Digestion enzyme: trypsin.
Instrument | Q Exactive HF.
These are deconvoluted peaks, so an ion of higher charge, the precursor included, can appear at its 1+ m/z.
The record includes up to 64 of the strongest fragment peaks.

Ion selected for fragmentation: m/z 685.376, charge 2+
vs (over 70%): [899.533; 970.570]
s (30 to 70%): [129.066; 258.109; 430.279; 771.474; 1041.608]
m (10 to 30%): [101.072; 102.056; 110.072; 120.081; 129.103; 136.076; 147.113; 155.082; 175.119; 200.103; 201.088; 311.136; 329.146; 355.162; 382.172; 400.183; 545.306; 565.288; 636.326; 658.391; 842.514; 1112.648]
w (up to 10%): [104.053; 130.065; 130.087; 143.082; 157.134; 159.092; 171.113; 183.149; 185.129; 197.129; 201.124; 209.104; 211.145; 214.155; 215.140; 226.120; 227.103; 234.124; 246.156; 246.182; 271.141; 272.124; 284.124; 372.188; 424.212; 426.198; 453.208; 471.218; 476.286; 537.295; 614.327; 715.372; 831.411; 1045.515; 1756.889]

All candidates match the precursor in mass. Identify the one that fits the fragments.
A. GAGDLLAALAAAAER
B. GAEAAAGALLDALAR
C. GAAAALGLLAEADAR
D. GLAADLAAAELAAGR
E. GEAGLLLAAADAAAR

Answer: B, GAEAAAGALLDALAR. How many b and y ions match? 2 for A, 16 for B, 5 for C, 2 for D and 4 for E.

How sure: very strong, 99%
Peak labels: a2+ (101.07), immonium E (102.06), b2+ (129.07), int(AA) (143.08), int(AL-CO) (157.13), y1+ (175.12), int(AL) (185.13), int(AAG) (200.10), int(AE) (201.09), y2+ (246.16), b3+ (258.11), int(AAAG) (271.14), int(AEA) (272.12), b4-H2O+ (311.14), b4+ (329.15), a5+ (372.19), b5-H2O+ (382.17), b5+ (400.18), y4+ (430.28), b6-H2O+ (453.21), b6+ (471.22), y5+ (545.31), y6+ (658.39), y7+ (771.47), y8+ (842.51), y9+ (899.53), y10+ (970.57), y11+ (1041.61), y12+ (1112.65)